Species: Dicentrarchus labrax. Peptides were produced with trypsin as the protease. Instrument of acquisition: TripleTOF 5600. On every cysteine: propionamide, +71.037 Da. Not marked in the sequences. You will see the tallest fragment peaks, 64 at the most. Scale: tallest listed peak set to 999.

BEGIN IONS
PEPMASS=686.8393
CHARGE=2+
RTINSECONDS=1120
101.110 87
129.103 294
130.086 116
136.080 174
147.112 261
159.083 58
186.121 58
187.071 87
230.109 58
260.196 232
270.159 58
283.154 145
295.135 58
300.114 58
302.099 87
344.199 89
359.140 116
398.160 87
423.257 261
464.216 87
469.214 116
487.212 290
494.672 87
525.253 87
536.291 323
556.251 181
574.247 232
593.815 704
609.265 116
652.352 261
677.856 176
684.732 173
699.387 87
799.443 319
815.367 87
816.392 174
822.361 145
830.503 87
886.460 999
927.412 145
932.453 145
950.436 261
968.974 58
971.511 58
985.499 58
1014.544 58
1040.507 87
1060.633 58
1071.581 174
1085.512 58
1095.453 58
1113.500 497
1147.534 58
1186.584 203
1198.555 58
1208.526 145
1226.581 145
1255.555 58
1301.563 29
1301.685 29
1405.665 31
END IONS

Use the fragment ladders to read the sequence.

A neutral mass of 1371.664 Da follows from the precursor at m/z 686.8393 with charge 2+.

y series, C-terminal residue first, counted from water plus a proton (19.018):
y1 147.112: +128.094 = K
y2 260.196: +113.084 = L/I
y3 423.257: +163.061 = Y
y ion 799.443: +376.186 = residues left unassigned
y ion 886.460: +87.017 = S
y ion 1014.544: +128.084 = K
y ion 1071.581: +57.037 = G
Going from the last y ion to the whole peptide (MH+): 301.09 = a gap that could be D + W

b series, read from the N-terminus, beginning at a proton (1.007):
b ion 187.071: +186.064 = a gap that could be W, or A + D, or E + G
b ion 302.099: +115.028 = D
b ion 487.212: +185.113 = a gap that could be G + K
b ion 574.247: +87.035 = S
b ion 822.361: +248.114 = a gap that could be F + T
b ion 950.436: +128.075 = Q
b ion 1113.500: +163.064 = Y
b ion 1226.581: +113.081 = L/I
Interval from the last b ion to the full peptide (MH+ less H2O): 128.08 = K

From these steps alone: [gap 186.064]DGKS[gap 248.114]QYLK. Any L could be I.

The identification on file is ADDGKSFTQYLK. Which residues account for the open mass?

186.064 Da is AD, whose residues add up to 186.064.
248.114 Da is FT, whose residues add up to 248.116.
The peptide's calculated mass is 1371.667 Da.

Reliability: 0.99
Explained peaks: y1-H2O+ 129.103, y1-NH3+ 130.086, y1+ 147.112, internal GK 186.121, b2+ 187.071, y2+ 260.196, b3+ 302.099, y3+ 423.257, internal SFTQ 464.216, b5+ 487.212, y9++ 536.291, b6+ 574.247, y10++ 593.815, y6+ 799.443, b8+ 822.361, y7+ 886.460, b9+ 950.436, y8+ 1014.544, y9+ 1071.581, b10-H2O+ 1095.453, b10+ 1113.500, b11+ 1226.581